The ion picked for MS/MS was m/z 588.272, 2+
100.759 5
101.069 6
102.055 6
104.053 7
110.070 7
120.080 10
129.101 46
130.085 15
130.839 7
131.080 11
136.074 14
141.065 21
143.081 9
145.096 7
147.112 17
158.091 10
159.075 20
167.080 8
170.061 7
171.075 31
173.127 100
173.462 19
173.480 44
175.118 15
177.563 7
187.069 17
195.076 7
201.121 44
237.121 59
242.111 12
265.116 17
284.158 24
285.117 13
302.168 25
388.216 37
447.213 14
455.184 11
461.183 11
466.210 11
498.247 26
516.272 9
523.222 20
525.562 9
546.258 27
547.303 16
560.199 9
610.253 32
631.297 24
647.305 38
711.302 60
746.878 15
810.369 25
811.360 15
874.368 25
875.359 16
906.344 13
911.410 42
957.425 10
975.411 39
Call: SITYTSGGSM[+15.9949]R 0.99
Mods: oxidation on M10
Formula: C47H78N14O19S
Explained intensity: 48%
Bonds covered: 7 of 10
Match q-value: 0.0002
Protein: Keratin, type II cytoskeletal 8 (H4Q32_012268, A0ABQ8MPB2)
Residues: 5-15
Taxon: Labeo rohita
What each peak is:
m/z 173.127: a2
m/z 711.302: y7
m/z 201.121: b2
m/z 911.410: y9-CH4SO
m/z 975.411: y9
m/z 647.305: y7-CH4SO
m/z 610.253: y6
m/z 546.258: y6-CH4SO
m/z 302.168: b3
m/z 874.368: y8
m/z 810.369: y8-CH4SO
m/z 284.158: b3-H2O
m/z 523.222: y5
m/z 175.118: y1
m/z 136.074: immonium Y
m/z 447.213: b4-H2O
m/z 466.210: y4
m/z 158.091: y1-NH3
m/z 957.425: y9-H2O
m/z 104.053: immonium M

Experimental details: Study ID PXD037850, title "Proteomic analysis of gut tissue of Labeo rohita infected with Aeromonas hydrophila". organism=Labeo rohita. Conditions of this sample: material: intestine tissue; treatment: vehicle (PBS injection); time: 48 hours post infection. Digestion: trypsin. Run on Orbitrap Fusion, fragmented with HCD.